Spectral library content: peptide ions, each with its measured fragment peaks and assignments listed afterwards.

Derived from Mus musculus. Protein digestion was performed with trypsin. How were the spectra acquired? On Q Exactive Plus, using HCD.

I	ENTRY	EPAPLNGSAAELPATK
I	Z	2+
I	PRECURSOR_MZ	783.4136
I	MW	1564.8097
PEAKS
> 129.102 115 = y1-H2O;
> 136.076 128;
> 147.113 102 = y1;
> 169.098 190 = int PA;
> 183.149 299 = int PL-CO;
> 199.108 147 = a2;
> 209.092 47 = b2-H2O;
> 211.144 146 = int PL;
> 248.160 216 = y2;
> 252.134 120;
> 254.186 56;
> 299.140 62;
> 319.196 48 = y3;
> 325.186 221 = int PLN;
> 349.186 207;
> 377.180 182 = b4-H2O;
> 398.239 56 = y4-H2O;
> 416.250 999 = y4;
> 462.268 182;
> 490.265 116 = b5-H2O;
> 529.334 220 = y5;
> 626.330 111 = y13-NH3 2+;
> 634.846 171 = y13 2+;
> 635.343 311;
> 658.380 59 = y6;
> 671.410 47;
> 729.411 189 = y7;
> 741.355 49;
> 800.447 114 = y8;
> 853.441 48;
> 887.483 193 = y9;
> 944.505 359 = y10;
> 1041.526 113 = y11-NH3;
> 1058.548 298 = y11;
> 1059.535 362;
> 1171.640 89 = y12;
> 1268.691 144 = y13;
> 1269.694 201 = y13 isotope;
> 1339.716 49 = y14;
> 1340.708 54
Certainty: almost certain

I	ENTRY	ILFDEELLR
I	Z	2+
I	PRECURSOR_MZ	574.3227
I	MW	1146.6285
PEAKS
> 84.045 56 = Imm-E-H2O;
> 84.081 55;
> 86.097 999 = Imm-L/I;
> 101.071 25;
> 102.055 26 = Imm-E;
> 102.387 29;
> 104.053 24;
> 110.071 83;
> 120.081 292 = Imm-F;
> 129.102 72;
> 130.086 32;
> 136.076 98;
> 143.117 20;
> 147.112 54;
> 157.133 33;
> 159.092 19;
> 173.129 27;
> 175.119 113 = y1;
> 183.149 20;
> 185.128 23;
> 197.128 22;
> 199.180 407 = a2;
> 200.140 19;
> 201.123 60;
> 215.139 21;
> 227.101 21;
> 227.175 157 = b2;
> 233.164 40 = int LF-CO;
> 235.106 22 = int FD-CO;
> 261.158 22 = int LF;
> 263.102 25 = int FD;
> 268.165 20;
> 288.202 22 = y2;
> 401.287 43 = y3;
> 521.184 19 = int FDEE;
> 530.328 56 = y4;
> 659.371 191 = y5;
> 774.398 185 = y6;
> 921.465 568 = y7;
> 1034.550 109 = y8
Certainty: almost certain